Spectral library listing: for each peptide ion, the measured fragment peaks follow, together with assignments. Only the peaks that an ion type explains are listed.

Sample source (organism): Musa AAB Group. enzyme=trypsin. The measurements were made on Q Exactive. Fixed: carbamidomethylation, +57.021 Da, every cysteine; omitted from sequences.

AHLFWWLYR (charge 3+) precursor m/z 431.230
1. [159.091,100] "imm. W"
2. [175.118,37] "y(1)"
3. [209.103,38] "b(2)"
4. [322.186,39] "b(3)"
5. [338.182,41] "y(2)"
6. [451.264,72] "y(3)"
7. [637.345,14] "y(4)"
Estimated confidence: 99%

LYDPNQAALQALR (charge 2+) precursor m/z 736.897
1. [136.075,67] "imm. Y"
2. [175.119,30] "y(1)"
3. [184.107,7] "int PN-CO"
4. [212.102,37] "int PN"
5. [249.159,93] "a(2)"
6. [277.153,28] "b(2)"
7. [279.097,11] "int YD"
8. [327.129,7] "int DPN"
9. [340.161,29] "int PNQ"
10. [359.240,25] "y(3)"
11. [392.181,37] "b(3)"
12. [411.198,13] "int PNQA"
13. [455.188,11] "int DPNQ"
14. [482.234,5] "int PNQAA"
15. [487.297,33] "y(4)"
16. [532.796,15] "y(10)-NH3++"
17. [541.308,89] "y(10)++"
18. [590.310,11] "y(11)-NH3++"
19. [598.821,13] "y(11)++"
20. [600.383,39] "y(5)"
21. [671.419,69] "y(6)"
22. [728.381,6] "p-NH3++"
23. [731.339,5] "b(6)"
24. [742.456,81] "y(7)"
25. [802.371,5] "b(7)"
26. [870.513,41] "y(8)"
27. [967.532,5] "y(9)-NH3"
28. [984.557,24] "y(9)"
29. [1081.608,100] "y(10)"
30. [1179.616,4] "y(11)-NH3"
31. [1196.635,44] "y(11)"
Estimated confidence: 99%

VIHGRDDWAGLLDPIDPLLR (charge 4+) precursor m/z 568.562
1. [159.091,6] "imm. W"
2. [175.118,13] "y(1)"
3. [183.149,18] "int PI-CO"
4. [211.143,5] "int PI"
5. [229.117,5] "int LD"
6. [249.673,12] "y(4)++"
7. [288.205,3] "y(2)"
8. [326.172,10] "int LDP"
9. [350.218,4] "b(3)"
10. [397.198,3] "b(7)++"
11. [401.286,5] "y(3)"
12. [412.255,5] "y(7)++"
13. [481.317,3] "y(4)-NH3"
14. [498.340,100] "y(4)"
15. [525.762,3] "b(9)++"
16. [554.269,41] "b(10)++"
17. [610.813,16] "b(11)++"
18. [613.365,43] "y(5)"
19. [724.866,25] "b(13)++"
20. [793.398,4] "b(7)"
21. [823.506,7] "y(7)"
22. [1107.536,16] "b(10)"
Estimated confidence: 99%

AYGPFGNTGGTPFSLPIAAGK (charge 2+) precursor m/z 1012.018
1. [147.112,3] "y(1)"
2. [155.080,4] "int GP"
3. [183.149,3] "int LP-CO"
4. [204.134,17] "y(2)"
5. [207.113,3] "a(2)"
6. [211.143,3] "int LP"
7. [217.133,6] "int PF-CO"
8. [245.129,4] "int PF"
9. [275.171,21] "y(3)"
10. [282.180,7] "int PIA"
11. [292.128,3] "b(3)"
12. [302.149,6] "int GPF"
13. [353.217,6] "int PIAA"
14. [416.194,5] "int PFGN"
15. [459.291,3] "y(5)"
16. [508.255,6] "a(5)"
17. [536.250,5] "b(5)"
18. [556.344,100] "y(6)"
19. [565.276,4] "a(6)"
20. [574.260,4] "int PFGNTG"
21. [593.271,5] "b(6)"
22. [669.423,10] "y(7)"
23. [690.286,8] "b(7)-NH3"
24. [707.308,3] "b(7)"
25. [756.455,10] "y(8)"
26. [790.350,4] "b(8)-H2O"
27. [791.338,6] "b(8)-NH3"
28. [808.360,4] "b(8)"
29. [857.446,3] "y(18)-H2O++"
30. [857.946,4] "y(18)-NH3++"
31. [866.457,12] "y(18)++"
32. [885.959,6] "y(19)-H2O++"
33. [886.459,7] "y(19)-NH3++"
34. [894.965,17] "y(19)++"
35. [1000.579,45] "y(10)"
36. [1003.011,3] "p-H2O++"
37. [1003.504,4] "p-NH3++"
38. [1005.440,6] "b(11)-H2O"
39. [1006.431,8] "b(11)-NH3"
40. [1023.449,6] "b(11)"
41. [1101.627,6] "y(11)"
42. [1158.650,8] "y(12)"
43. [1215.672,22] "y(13)"
44. [1316.717,14] "y(14)"
45. [1430.760,7] "y(15)"
46. [1449.676,5] "b(15)-H2O"
47. [1450.670,5] "b(15)-NH3"
48. [1467.685,4] "b(15)"
49. [1487.781,12] "y(16)"
Estimated confidence: 99%

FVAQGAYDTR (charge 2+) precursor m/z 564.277
1. [88.040,6] "imm. D"
2. [120.081,100] "imm. F"
3. [136.075,26] "imm. Y"
4. [158.092,2] "y(1)-NH3"
5. [175.118,24] "y(1)"
6. [200.102,12] "int AQ"
7. [219.149,92] "a(2)"
8. [247.144,41] "b(2)"
9. [276.166,45] "y(2)"
10. [292.128,2] "int GAY"
11. [318.181,9] "b(3)"
12. [391.194,3] "y(3)"
13. [554.258,3] "y(4)"
14. [625.291,5] "y(5)"
15. [682.313,38] "y(6)"
16. [793.341,6] "y(7)-NH3"
17. [810.365,11] "y(7)"
18. [881.408,50] "y(8)"
Estimated confidence: 99%

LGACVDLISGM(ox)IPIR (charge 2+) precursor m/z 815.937
1. [133.042,27] "imm. C(cam)"
2. [175.119,41] "y(1)"
3. [242.149,16] "b(3)"
4. [288.202,17] "y(2)"
5. [374.183,13] "a(4)"
6. [385.255,54] "y(3)"
7. [402.178,24] "b(4)"
8. [616.278,23] "b(6)"
9. [702.395,32] "y(6)"
10. [725.433,34] "y(7)-CH4SO"
11. [729.359,15] "b(7)"
12. [789.428,100] "y(7)"
13. [838.508,24] "y(8)-CH4SO"
14. [902.512,65] "y(8)"
15. [1015.596,25] "y(9)"
16. [1066.622,32] "y(10)-CH4SO"
17. [1130.621,62] "y(10)"
18. [1229.687,25] "y(11)"
Estimated confidence: 99%